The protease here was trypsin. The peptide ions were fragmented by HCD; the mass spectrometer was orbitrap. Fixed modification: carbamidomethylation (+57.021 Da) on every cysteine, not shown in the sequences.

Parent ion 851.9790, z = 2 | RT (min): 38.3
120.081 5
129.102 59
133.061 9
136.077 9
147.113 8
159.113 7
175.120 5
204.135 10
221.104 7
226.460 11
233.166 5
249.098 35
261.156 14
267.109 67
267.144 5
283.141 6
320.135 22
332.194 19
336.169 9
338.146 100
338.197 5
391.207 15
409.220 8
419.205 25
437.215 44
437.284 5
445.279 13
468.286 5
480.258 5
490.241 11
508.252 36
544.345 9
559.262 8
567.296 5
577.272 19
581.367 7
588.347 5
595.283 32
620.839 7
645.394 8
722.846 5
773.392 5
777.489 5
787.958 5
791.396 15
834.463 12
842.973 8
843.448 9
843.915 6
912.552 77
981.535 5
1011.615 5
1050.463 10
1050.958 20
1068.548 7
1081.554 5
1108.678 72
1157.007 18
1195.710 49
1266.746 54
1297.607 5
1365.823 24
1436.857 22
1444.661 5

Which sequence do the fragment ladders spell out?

The uncharged mass of the precursor at m/z 851.9790 (2+) is 1701.943 Da.

y series (read from the C-terminus; start 19.018, water plus a proton):
y1 147.113: +128.095 = K
y2 204.135: +57.022 = G
y3 261.156: +57.021 = G
y4 332.194: +71.038 = A
y5 445.279: +113.085 = L/I
y6 544.345: +99.066 = V
y7 645.394: +101.049 = T
y 912.552: +267.158 = an unread stretch
y 1011.615: +99.063 = V
y 1108.678: +97.063 = P
y 1195.710: +87.032 = S
y 1266.746: +71.036 = A
y 1365.823: +99.077 = V
y 1436.857: +71.034 = A
Between the last y ion and the whole peptide (MH+): 266.09 = a gap that could be E + H

b ladder (N-terminus first), start = proton (1.007):
b2 267.109: +266.102 = a gap that could be E + H
b3 338.146: +71.037 = A
b4 437.215: +99.069 = V
b5 508.252: +71.037 = A
b6 595.283: +87.031 = S

These steps get as far as [266.102]AVASPV[267.158]TVLAGGK, leaving the gaps open. L = Leu or Ile.

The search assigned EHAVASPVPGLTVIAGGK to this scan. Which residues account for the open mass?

The gap of 266.102 is EH, calculated 266.102.
The gap of 267.158 is PGL, calculated 267.158.
The peptide's calculated mass is 1701.941 Da.

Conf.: 99%
Peak annotations:
- y1-H2O, 129.102
- y1, 147.113
- y2, 204.135
- b2-H2O, 249.098
- y3, 261.156
- b2, 267.109
- b3-H2O, 320.135
- y4, 332.194
- b3, 338.146
- a4, 409.220
- b4-H2O, 419.205
- b4, 437.215
- y5, 445.279
- internal PGLTV, 468.286
- a5, 480.258
- b5-H2O, 490.241
- b5, 508.252
- y6, 544.345
- b6-H2O, 577.272
- internal PGLTVI, 581.367
- b6, 595.283
- b13-H2O++, 620.839
- y7, 645.394
- b8-H2O, 773.392
- parent-H2O++, 842.973
- y10, 912.552
- y11, 1011.615
- y12, 1108.678
- y13, 1195.710
- y14, 1266.746
- y15, 1365.823
- y16, 1436.857